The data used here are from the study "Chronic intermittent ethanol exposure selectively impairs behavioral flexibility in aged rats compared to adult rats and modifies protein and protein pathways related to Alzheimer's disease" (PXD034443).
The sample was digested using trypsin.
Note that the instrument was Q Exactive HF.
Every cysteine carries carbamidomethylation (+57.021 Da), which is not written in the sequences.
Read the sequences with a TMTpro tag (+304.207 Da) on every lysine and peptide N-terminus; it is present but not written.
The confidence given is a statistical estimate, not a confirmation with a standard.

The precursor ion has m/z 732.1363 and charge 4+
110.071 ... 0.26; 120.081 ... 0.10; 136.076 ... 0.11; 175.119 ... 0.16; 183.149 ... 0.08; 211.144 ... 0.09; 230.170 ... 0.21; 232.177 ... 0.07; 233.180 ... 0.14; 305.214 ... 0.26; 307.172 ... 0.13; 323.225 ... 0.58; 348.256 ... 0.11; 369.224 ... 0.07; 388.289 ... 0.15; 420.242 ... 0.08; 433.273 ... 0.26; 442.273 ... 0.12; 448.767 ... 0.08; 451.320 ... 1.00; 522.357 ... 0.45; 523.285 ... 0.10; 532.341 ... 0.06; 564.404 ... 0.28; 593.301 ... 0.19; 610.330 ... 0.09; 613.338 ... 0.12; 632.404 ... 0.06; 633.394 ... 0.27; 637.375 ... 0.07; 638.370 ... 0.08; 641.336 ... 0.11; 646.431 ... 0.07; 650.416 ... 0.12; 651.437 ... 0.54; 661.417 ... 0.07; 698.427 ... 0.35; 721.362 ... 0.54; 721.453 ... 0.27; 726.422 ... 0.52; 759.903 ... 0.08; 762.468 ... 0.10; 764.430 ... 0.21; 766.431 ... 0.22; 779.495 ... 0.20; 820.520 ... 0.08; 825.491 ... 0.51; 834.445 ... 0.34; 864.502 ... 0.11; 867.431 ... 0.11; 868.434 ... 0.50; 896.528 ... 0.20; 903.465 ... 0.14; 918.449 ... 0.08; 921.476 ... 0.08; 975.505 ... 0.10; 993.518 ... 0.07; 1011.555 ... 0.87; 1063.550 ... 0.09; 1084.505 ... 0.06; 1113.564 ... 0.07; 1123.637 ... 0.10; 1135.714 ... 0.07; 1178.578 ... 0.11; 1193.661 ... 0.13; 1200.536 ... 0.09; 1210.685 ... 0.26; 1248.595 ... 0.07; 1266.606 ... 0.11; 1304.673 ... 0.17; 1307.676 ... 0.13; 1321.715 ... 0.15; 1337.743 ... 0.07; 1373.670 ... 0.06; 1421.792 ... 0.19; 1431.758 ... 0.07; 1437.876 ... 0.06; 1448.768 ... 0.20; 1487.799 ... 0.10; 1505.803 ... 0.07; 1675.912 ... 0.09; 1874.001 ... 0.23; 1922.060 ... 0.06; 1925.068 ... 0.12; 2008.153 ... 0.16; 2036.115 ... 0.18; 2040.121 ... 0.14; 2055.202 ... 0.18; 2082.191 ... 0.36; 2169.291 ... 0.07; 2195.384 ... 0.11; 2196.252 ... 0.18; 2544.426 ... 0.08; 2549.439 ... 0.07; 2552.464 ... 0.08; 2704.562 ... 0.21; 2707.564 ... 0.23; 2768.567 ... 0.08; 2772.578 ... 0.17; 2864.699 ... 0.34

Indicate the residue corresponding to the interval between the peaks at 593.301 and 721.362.
The difference is 128.061, which corresponds to glutamine (Q), residue mass 128.059.

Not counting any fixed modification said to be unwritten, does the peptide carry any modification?
No, none.

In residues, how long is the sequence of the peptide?
It contains 23 residues.

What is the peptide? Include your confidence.
QCQISAADSPLVSNDSGAVAQAK
Confidence: very strong, 99%

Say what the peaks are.
451.320 [y1], 721.362 [b3], 522.357 [y2], 834.445 [b4], 721.453 [y4], 633.394 [y3-17], 433.273 [b1], 305.214 [intact tag], 593.301 [b2], 903.465 [b5-18], 650.416 [y3], 1178.578 [b8], 1063.550 [b7], 921.476 [b5], 820.520 [y5], 1248.595 [b9-17], 632.404 [y3-18]

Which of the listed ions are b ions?
b1, b2, b3, b4, b5, b7 and b8.

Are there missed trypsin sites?
It has none.

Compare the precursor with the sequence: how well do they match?
Using the theoretical m/z of 732.1362, one obtains an error of +0.1 ppm.